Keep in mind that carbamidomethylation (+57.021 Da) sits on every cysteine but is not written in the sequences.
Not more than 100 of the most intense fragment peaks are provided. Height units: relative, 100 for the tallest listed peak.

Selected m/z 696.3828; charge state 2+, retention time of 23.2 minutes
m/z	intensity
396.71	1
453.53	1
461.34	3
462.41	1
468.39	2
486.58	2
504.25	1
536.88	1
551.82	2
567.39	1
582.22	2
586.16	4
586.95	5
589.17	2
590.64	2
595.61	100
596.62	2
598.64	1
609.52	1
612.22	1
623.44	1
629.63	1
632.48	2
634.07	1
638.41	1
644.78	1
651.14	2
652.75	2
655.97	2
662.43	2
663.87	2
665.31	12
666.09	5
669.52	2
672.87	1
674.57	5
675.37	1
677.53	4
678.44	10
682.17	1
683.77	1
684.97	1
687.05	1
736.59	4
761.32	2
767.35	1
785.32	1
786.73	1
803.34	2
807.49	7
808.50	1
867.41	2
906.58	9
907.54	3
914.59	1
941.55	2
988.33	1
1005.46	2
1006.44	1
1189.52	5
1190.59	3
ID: TTPSVVAFKGQEK
Posterior probability: 0.99
Molecular formula: C62H102N16O20; Matched intensity: 58%; Backbone bonds with an ion: 7 of 12; Protein match: Heat shock 70 kDa protein, mitochondrial, putative (Tb06.4F7.750, Q585X3); Protein positions: 60-72; Species: Trypanosoma brucei; Residues the ladder does not order: P3-S4, G10-K13
Marked peaks:
mz,ion
595.61,y11^2
906.58,y8
807.49,y7
1189.52,y11
736.59,y6
1190.59,y11 M+1
461.34,y4
907.54,y8 M+1
589.17,y5
1005.46,y9
462.41,y4 M+1
1006.44,y9 M+1
808.50,y7 M+1

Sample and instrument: Taxonomy: Trypanosoma brucei. Experimental condition: material: cell lysate; treatment: affinity pull-down with TbUMSBP2 bait; extract: high-salt eluate, SDS-PAGE gel band, tryptic digest. Peptides were produced with trypsin as the protease. MS2 spectra: CID, acquired on LTQ Orbitrap. MS2 resolution: low (0.5 m/z tolerance).